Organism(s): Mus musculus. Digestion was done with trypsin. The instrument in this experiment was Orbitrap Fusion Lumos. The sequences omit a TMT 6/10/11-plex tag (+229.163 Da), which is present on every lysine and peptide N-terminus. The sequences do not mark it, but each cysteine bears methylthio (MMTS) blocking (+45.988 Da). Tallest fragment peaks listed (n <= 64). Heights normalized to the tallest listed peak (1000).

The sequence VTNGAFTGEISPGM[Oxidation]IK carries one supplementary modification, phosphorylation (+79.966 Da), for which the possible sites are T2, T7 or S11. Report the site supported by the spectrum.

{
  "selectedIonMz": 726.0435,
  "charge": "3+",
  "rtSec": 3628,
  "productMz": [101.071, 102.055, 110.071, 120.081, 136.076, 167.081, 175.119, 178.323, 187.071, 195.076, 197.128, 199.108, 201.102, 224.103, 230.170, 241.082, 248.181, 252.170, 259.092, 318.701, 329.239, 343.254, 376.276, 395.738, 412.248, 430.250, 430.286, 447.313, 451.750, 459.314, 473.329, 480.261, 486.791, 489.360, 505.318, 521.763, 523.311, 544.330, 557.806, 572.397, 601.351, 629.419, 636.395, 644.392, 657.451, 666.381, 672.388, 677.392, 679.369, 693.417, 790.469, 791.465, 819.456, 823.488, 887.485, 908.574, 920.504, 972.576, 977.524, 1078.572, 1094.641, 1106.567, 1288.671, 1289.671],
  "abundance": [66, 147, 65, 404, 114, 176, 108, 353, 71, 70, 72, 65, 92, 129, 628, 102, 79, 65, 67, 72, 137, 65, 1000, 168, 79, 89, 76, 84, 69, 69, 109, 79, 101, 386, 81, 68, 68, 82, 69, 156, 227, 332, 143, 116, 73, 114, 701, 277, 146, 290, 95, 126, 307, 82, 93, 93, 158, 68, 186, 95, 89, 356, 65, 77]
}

S11 bears the modification, and the peptide is VTNGAFTGEIS[Phospho]PGM[Oxidation]IK. Fits S11, not T7: b7 at 920.504, b8 at 977.524 and b9 at 1106.567. What is seen for b5 at 672.388, b6 at 819.456 and b9 at 1106.567 fits S11 and does not fit T2.

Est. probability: 99%
Marked peaks: 102.055 immonium E, 120.081 immonium F, 187.071 int. GE, 230.170 cleaved tag, 318.701 y3(2+), 329.239 b1, 376.276 y1, 395.738 y5(2+), 430.250 y6-98(2+), 430.286 b2, 486.791 y7-98(2+), 489.360 y2, 544.330 b3, 572.397 y3-64, 601.351 b4, 629.419 y4-64, 636.395 y3, 644.392 a5, 672.388 b5, 693.417 y4, 790.469 y5, 791.465 a6, 819.456 b6, 920.504 b7, 972.576 y7-98, 977.524 b8, 1078.572 a9, 1106.567 b9, 1288.671 b11-98, 1289.671 b11-98 M+1